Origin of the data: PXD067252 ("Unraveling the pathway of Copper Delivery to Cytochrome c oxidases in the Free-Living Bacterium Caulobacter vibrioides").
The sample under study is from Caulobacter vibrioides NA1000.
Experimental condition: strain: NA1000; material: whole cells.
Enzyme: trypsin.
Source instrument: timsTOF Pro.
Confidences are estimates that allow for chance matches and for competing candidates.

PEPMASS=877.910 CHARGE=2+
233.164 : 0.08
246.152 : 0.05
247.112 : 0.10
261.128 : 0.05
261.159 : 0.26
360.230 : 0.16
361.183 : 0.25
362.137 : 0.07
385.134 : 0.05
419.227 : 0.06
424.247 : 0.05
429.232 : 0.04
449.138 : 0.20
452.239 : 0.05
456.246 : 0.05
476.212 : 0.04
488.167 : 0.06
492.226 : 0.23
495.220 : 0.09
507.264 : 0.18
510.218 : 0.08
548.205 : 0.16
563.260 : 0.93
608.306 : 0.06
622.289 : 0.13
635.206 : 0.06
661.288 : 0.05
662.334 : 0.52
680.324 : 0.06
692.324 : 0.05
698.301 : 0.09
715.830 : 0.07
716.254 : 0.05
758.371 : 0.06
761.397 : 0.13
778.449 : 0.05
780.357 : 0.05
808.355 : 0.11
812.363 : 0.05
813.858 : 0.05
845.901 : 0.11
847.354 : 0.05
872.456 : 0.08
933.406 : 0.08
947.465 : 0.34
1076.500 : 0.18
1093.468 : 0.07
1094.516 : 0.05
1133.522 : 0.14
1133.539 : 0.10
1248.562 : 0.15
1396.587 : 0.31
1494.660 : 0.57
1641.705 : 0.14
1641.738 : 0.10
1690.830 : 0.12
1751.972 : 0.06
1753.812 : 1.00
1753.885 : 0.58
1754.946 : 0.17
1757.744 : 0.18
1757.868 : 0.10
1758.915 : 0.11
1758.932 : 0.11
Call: IFVM[+15.9949]DGEADVVAMDAR (99%)
Calculated mass: 1753.8015 Da | Matched intensity: 50% | Backbone bonds with an ion: 13 of 15 | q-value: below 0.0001 | Source protein: Beta-barrel assembly machine (BAM) protein BamB (bamB, A0A0H3C8T6) | Residues: 131-146 | Taxon: Caulobacter vibrioides | Neutral mass: 1753.805 Da | Order not fixed by the main ion series: A8-D9, A15-R16
Matched peaks:
233.164 : 0.08 [a2]
246.152 : 0.05 [y2]
247.112 : 0.10 [VM[+15.9949] internal]
261.128 : 0.05 [none]
261.159 : 0.26 [b2]
360.230 : 0.16 [b3]
361.183 : 0.25 [y3]
362.137 : 0.07 [VM[+15.9949]D internal]
385.134 : 0.05 [none]
419.227 : 0.06 [none]
424.247 : 0.05 [none]
429.232 : 0.04 [none]
449.138 : 0.20 [none]
452.239 : 0.05 [none]
456.246 : 0.05 [none]
476.212 : 0.04 [none]
488.167 : 0.06 [none]
492.226 : 0.23 [y4]
495.220 : 0.09 [none]
507.264 : 0.18 [b4]
510.218 : 0.08 [none]
548.205 : 0.16 [none]
563.260 : 0.93 [y5]
608.306 : 0.06 [none]
622.289 : 0.13 [b5]
635.206 : 0.06 [none]
661.288 : 0.05 [none]
662.334 : 0.52 [y6]
680.324 : 0.06 [none]
692.324 : 0.05 [none]
698.301 : 0.09 [y13(2+)]
715.830 : 0.07 [none]
716.254 : 0.05 [none]
758.371 : 0.06 [none]
761.397 : 0.13 [y7]
778.449 : 0.05 [none]
780.357 : 0.05 [a7]
808.355 : 0.11 [b7]
812.363 : 0.05 [y15-18(2+)]
813.858 : 0.05 [none]
845.901 : 0.11 [none]
847.354 : 0.05 [none]
872.456 : 0.08 [none]
933.406 : 0.08 [none]
947.465 : 0.34 [y9]
1076.500 : 0.18 [y10]
1093.468 : 0.07 [b10]
1094.516 : 0.05 [none]
1133.522 : 0.14 [y11]
1133.539 : 0.10 [none]
1248.562 : 0.15 [y12]
1396.587 : 0.31 [none]
1494.660 : 0.57 [y14]
1641.705 : 0.14 [none]
1641.738 : 0.10 [y15]
1690.830 : 0.12 [none]
1751.972 : 0.06 [none]
1753.812 : 1.00 [none]
1753.885 : 0.58 [none]
1754.946 : 0.17 [none]
1757.744 : 0.18 [none]
1757.868 : 0.10 [none]
1758.915 : 0.11 [none]
1758.932 : 0.11 [none]